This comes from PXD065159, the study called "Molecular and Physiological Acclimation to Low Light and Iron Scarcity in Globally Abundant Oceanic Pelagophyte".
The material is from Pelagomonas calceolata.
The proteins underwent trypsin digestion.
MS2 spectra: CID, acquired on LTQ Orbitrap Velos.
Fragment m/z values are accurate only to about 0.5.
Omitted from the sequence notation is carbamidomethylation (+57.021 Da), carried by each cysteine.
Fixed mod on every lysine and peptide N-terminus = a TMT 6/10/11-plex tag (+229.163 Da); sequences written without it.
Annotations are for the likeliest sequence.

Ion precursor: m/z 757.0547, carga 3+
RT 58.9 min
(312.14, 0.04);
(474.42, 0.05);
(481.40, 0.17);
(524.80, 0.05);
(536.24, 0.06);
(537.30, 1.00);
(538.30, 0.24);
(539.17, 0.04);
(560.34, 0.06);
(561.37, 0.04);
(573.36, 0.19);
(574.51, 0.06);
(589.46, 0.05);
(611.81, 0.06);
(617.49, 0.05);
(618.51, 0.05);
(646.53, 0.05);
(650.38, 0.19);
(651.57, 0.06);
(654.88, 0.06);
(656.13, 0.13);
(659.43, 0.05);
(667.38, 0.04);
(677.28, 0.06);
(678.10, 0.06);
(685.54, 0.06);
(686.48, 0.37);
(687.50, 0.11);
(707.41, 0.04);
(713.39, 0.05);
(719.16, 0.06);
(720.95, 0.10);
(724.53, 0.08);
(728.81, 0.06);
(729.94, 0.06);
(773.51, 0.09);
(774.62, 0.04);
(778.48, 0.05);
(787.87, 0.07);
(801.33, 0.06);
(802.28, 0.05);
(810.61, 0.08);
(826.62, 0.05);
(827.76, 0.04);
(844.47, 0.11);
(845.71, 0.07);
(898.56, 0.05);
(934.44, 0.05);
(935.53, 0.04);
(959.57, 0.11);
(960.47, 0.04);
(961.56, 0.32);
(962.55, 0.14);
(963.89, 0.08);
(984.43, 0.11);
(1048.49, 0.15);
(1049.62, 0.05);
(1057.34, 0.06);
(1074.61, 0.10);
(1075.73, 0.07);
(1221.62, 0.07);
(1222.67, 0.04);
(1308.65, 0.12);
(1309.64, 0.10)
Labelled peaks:
- y5, 537.30
- y6, 650.38
- y9, 961.56
- y9++, 481.40
- y10++, 524.80
- y12++, 656.13
- y13++, 713.39
- y17++, 898.56
- b2, 474.42
- b3, 573.36
- b4, 686.48
- b5, 773.51
- b6, 844.47
- b7, 959.57
- b8, 1074.61
- b9, 1221.62
- b10, 1308.65
- b10++, 654.88
- b16++, 984.43
- y10 or b18++, 1048.49
- y5 isotope, 538.30
- b3 isotope, 574.51
- y6 isotope, 651.57
- b4 isotope, 687.50
- b5 isotope, 774.62
- b7 isotope, 960.47
- y9 isotope, 962.55
- b8 isotope, 1075.73
- b9 isotope, 1222.67
- b10 isotope, 1309.64
Potential peptides:
- MLVISADDM(+15.99)SPDVIPHGAR - high
Modifications: oxidation on M9
Chemical formula: C94[13C]4H162N25[15N]O31S2
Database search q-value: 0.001
Observed mass: 2268.142 Da